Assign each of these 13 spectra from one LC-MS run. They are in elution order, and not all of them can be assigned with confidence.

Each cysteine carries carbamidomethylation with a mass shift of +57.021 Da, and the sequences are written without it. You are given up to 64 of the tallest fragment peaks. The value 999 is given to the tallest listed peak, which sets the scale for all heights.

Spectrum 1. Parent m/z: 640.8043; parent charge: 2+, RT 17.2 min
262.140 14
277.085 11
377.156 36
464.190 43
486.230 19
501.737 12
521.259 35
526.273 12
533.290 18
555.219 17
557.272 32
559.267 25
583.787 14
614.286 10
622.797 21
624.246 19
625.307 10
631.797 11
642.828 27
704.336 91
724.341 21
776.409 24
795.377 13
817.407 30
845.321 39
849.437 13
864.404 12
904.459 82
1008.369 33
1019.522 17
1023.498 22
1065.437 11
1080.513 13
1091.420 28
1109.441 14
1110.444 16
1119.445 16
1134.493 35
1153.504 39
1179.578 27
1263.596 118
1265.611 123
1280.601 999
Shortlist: {"(pyro)-QQHSIFASHDK": 0.99}
Annotation:
262.140,y2
377.156,b3
464.190,b4
486.230,y4
521.259,y9 2+
557.272,y5
559.267,b5-H2O
631.797,precursor-H2O 2+
704.336,y6
724.341,b6
795.377,b7
864.404,b8-H2O
904.459,y8
1023.498,y9-H2O
1134.493,b10
1280.601,precursor

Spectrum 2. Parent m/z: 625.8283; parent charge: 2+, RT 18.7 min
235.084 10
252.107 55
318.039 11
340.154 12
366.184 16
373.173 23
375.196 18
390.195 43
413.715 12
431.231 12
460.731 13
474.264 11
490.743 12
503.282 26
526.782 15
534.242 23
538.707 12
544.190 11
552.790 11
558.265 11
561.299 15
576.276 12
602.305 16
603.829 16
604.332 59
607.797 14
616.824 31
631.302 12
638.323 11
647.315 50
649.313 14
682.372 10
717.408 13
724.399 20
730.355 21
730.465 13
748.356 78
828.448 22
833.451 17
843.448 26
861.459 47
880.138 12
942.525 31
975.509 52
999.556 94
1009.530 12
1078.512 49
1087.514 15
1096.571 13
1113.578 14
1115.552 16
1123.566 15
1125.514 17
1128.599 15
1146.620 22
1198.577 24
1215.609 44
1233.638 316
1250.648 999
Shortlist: {"HNGPQITLNEK": 0.99}
Annotation:
235.084,b2-NH3
252.107,b2
366.184,b7-NH3 2+
373.173,y3-NH3
390.195,y3
431.231,b8 2+
503.282,y4
534.242,b5
604.332,y5
616.824,precursor-H2O 2+
647.315,b6
717.408,y6
730.355,b7-H2O
828.448,y7-NH3
843.448,b8-H2O
861.459,b8
942.525,y8
975.509,b9
999.556,y9
1087.514,b10-NH3
1096.571,y10-NH3
1113.578,y10
1250.648,precursor

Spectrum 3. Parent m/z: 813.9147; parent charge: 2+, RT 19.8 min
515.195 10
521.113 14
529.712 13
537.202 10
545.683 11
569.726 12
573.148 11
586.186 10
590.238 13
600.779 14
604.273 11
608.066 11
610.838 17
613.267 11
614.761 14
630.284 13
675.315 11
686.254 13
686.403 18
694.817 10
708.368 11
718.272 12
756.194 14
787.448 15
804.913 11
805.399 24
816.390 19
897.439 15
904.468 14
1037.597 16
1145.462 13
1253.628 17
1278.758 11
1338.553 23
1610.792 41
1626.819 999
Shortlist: {"SETGNTIHTGNVQLR": 0.60}
Annotation:
590.238,b6
686.403,y6
787.448,y7
804.913,precursor-H2O 2+
805.399,precursor-NH3 2+
1037.597,y9
1626.819,precursor

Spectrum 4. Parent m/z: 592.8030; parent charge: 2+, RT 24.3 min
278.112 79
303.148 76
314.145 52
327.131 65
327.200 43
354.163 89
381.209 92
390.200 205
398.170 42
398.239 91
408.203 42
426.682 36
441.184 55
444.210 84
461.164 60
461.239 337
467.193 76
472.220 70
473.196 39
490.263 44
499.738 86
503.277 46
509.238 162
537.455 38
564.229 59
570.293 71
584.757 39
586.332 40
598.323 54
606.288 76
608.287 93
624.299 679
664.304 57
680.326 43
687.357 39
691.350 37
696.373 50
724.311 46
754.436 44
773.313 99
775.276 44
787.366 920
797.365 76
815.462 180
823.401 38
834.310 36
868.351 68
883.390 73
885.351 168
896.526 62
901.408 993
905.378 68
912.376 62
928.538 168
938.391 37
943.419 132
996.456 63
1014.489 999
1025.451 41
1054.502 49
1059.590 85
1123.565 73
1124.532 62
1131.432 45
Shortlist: {"AVLNYYANEK": 0.99}
Annotation:
278.112,NY internal
381.209,b4-NH3
390.200,y3
398.170,YYA internal
398.239,b4
444.210,y4-NH3
461.239,y4
606.288,y5-H2O
624.299,y5
787.366,y6
883.390,y7-H2O
901.408,y7
1014.489,y8

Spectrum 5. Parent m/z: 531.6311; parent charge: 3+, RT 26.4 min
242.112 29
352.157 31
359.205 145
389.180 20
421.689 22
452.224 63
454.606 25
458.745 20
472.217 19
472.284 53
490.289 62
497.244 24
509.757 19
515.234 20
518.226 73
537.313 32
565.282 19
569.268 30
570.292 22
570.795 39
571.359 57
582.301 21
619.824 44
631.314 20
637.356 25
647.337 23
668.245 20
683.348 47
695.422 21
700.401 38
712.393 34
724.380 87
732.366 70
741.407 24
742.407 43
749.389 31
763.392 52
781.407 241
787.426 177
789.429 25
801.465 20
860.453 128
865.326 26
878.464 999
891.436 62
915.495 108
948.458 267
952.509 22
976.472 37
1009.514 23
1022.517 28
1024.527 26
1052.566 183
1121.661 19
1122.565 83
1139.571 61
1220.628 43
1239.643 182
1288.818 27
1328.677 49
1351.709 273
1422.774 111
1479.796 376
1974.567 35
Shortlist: {"LGAIVSHQSEVIPSR": 0.99}
Annotation:
359.205,y3
452.224,VSHQ internal
472.284,y4
570.292,y10 2+
571.359,y5
619.824,y11 2+
700.401,y6
787.426,y7
789.429,b8-NH3
915.495,y8
1022.517,b10
1052.566,y9
1122.565,y10-NH3
1139.571,y10
1220.628,y11-H2O
1351.709,y12
1422.774,y13
1479.796,y14

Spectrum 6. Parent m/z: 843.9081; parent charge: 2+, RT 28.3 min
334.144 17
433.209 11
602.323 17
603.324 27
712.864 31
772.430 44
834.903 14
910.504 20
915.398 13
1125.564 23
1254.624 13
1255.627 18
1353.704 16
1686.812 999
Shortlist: {"FDAVESEHGLAIENR": 0.90}
Annotation:
334.144,b3
433.209,b4
602.323,y5
712.864,y13 2+
772.430,y7
834.903,precursor-H2O 2+
915.398,b8
1125.564,y10
1254.624,y11
1255.627,y11 iso1
1686.812,precursor

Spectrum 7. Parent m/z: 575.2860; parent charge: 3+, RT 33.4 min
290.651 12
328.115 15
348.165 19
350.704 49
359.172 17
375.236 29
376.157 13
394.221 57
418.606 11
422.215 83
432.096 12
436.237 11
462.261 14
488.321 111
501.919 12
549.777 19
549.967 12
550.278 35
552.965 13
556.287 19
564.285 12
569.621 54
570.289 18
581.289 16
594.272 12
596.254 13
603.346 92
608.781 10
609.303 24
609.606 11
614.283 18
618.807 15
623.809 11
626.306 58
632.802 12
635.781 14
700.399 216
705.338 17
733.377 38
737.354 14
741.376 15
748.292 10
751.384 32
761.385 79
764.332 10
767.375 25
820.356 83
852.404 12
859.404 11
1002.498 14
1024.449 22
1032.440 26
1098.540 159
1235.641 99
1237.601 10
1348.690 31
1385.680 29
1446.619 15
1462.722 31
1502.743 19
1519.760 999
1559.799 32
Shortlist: {"GFGNIHPGEDPDLSIR": 0.99}
Annotation:
328.115,DPD internal
350.704,y6 2+
375.236,y3
422.215,GNIH internal
488.321,y4
549.777,y10 2+
603.346,y5
609.303,y11-H2O 2+
626.306,b6
700.399,y6
751.384,y14-H2O 2+
1024.449,b10
1098.540,y10
1348.690,y12
1462.722,y13
1502.743,y14-NH3
1519.760,y14

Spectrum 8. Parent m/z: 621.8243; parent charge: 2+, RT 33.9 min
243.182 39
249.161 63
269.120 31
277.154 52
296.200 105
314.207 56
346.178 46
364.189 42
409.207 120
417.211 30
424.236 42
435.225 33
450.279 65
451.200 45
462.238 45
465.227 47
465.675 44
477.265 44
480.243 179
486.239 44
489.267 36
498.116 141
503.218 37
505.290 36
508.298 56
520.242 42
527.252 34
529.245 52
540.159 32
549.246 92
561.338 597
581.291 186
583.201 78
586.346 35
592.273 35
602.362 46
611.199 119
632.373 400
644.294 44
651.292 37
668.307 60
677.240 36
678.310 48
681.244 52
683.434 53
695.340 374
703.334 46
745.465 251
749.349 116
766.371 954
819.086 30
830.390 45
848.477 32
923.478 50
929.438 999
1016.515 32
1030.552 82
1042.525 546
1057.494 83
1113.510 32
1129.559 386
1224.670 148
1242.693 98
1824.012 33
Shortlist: {"LSIYANTAFDK": 0.99}
Annotation:
249.161,IY-CO internal
277.154,IY internal
296.200,b3-H2O
314.207,b3
346.178,SIY-H2O internal
364.189,SIY internal
409.207,y3
435.225,SIYA internal
462.238,y4-H2O
465.227,y8 2+
477.265,b4
480.243,y4
581.291,y5
678.310,y6-NH3
695.340,y6
749.349,y7-NH3
766.371,y7
929.438,y8
1042.525,y9
1129.559,y10

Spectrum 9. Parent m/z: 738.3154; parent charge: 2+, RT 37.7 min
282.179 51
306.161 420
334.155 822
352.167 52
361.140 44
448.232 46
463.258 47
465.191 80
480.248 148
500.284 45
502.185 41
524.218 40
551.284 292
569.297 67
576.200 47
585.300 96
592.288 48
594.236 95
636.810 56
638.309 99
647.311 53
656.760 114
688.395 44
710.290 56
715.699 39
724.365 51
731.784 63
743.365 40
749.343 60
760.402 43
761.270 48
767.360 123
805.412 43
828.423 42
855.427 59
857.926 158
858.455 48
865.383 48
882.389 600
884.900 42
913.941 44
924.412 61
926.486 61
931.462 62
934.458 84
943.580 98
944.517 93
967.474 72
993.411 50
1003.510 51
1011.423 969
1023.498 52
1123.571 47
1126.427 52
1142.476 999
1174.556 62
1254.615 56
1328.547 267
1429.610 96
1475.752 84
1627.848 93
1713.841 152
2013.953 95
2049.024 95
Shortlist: {"FWMEDESAGFEK": 0.99}
Annotation:
306.161,a2
334.155,b2
465.191,b3
480.248,y4
551.284,y5
594.236,b4
638.309,y6
749.343,y7-H2O
767.360,y7
882.389,y8
993.411,y9-H2O
1011.423,y9
1142.476,y10
1328.547,y11

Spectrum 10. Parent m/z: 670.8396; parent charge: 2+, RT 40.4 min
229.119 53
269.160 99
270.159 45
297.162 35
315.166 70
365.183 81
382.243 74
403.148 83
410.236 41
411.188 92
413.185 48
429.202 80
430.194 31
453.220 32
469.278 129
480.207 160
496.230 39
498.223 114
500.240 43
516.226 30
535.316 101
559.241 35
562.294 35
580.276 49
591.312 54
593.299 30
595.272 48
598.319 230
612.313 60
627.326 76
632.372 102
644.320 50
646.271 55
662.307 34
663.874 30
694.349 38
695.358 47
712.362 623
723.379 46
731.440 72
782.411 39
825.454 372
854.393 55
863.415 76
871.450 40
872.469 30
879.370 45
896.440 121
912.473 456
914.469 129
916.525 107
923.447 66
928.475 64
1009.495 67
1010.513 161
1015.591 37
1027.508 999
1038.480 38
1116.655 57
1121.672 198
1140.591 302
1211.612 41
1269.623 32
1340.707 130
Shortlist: {"EAIDSLNESIHI": 0.99}
Annotation:
229.119,ID internal
269.160,y2
315.166,SLN internal
382.243,y3
411.188,b4-H2O
429.202,b4
430.194,DSLN internal
469.278,y4
498.223,b5-H2O
516.226,b5
562.294,y10-NH3 2+
598.319,y5
694.349,y6-H2O
712.362,y6
825.454,y7
854.393,b8-H2O
912.473,y8
1009.495,y9-H2O
1027.508,y9
1140.591,y10
1211.612,y11

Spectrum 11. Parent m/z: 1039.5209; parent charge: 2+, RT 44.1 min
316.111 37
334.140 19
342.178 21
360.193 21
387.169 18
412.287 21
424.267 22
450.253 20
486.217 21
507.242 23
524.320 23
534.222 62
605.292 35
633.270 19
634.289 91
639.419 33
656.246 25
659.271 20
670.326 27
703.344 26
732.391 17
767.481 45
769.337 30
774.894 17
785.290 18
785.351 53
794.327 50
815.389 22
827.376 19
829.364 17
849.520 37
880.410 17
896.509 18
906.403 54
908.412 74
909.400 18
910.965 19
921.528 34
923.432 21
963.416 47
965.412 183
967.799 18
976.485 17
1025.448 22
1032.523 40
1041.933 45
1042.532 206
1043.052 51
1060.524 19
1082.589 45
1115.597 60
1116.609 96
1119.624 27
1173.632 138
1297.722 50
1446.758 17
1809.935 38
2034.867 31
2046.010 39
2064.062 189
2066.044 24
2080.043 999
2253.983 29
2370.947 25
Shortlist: {"FADEAVCIGPPPSNLSYLK": 0.60}
Annotation:
334.140,b3
534.222,b5
906.403,b8
963.416,b9
1115.597,y10

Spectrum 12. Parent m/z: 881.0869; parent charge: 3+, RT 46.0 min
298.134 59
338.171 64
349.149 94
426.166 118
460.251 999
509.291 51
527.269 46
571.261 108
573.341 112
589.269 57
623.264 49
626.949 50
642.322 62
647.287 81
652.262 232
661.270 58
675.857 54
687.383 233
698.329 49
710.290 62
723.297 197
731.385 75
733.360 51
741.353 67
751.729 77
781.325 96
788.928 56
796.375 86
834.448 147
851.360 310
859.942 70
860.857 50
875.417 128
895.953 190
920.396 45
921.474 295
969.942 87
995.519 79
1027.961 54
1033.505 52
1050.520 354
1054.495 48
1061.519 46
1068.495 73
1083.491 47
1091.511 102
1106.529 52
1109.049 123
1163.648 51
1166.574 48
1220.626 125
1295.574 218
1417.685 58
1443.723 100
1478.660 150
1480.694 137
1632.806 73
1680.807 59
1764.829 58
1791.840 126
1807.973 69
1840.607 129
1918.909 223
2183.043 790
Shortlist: {"YFDPEAGAGTGNLQGIESFNIPSTR": 0.99}
Annotation:
349.149,SFN internal
426.166,b3
460.251,y4
573.341,y5
652.262,b5
687.383,y6
723.297,b6
731.385,y13 2+
834.448,y7
851.360,b8
875.417,precursor-NH3 3+
895.953,y17 2+
921.474,y8
995.519,y20 2+
1033.505,y9-NH3
1050.520,y9
1220.626,y11
1478.660,b15
1632.806,y15

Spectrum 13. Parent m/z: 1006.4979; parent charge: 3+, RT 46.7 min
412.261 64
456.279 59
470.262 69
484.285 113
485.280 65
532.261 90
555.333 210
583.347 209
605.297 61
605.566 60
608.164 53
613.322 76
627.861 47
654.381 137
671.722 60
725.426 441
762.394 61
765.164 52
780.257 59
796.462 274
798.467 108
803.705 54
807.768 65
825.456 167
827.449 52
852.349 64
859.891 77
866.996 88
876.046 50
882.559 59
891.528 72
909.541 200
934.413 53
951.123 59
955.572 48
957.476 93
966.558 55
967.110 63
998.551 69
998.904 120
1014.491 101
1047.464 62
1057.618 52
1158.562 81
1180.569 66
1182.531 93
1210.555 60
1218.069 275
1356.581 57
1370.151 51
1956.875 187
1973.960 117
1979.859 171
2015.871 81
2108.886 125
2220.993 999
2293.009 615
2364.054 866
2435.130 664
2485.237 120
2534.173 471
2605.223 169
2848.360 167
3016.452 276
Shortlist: {"AVIEAVAAAIQDENGHGYQSYQGLPEMR": 0.90}
Annotation:
484.285,b5
532.261,y4
583.347,b6
654.381,b7
725.426,b8
796.462,b9
859.891,y15-H2O 2+
891.528,b10-H2O
909.541,b10
1158.562,b22 2+
1182.531,y21 2+
1218.069,y22 2+
2108.886,y18
2293.009,y20
2364.054,y21
2435.130,y22
2534.173,y23
2605.223,y24

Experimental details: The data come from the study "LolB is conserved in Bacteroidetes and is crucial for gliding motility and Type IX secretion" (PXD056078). The sample analysed here came from Flavobacterium johnsoniae. Peptides were generated by digestion with trypsin. Analysis was carried out on timsTOF Pro.